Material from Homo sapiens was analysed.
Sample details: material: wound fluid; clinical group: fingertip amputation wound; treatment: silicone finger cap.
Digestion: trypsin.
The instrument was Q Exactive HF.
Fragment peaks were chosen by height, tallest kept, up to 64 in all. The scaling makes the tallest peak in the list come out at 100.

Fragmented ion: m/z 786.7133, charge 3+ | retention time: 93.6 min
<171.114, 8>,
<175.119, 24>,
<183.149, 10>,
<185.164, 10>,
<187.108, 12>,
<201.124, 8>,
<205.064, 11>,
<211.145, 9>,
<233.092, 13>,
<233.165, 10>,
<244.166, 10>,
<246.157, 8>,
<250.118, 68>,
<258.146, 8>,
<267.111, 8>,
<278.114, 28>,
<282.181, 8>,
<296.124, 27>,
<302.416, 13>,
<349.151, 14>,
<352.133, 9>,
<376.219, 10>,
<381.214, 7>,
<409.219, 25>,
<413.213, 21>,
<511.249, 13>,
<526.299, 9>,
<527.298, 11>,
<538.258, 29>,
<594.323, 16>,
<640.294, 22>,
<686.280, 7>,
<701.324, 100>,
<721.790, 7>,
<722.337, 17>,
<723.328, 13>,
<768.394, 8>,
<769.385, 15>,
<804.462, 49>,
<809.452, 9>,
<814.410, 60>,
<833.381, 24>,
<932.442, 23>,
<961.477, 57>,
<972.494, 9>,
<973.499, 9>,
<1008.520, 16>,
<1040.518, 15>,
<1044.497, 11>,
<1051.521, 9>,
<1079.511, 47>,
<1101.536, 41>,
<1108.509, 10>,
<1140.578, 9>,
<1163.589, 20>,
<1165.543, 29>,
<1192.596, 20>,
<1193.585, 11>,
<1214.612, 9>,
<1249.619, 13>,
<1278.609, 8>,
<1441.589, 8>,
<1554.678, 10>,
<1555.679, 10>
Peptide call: no reliable match
Observed mass: 2357.118 Da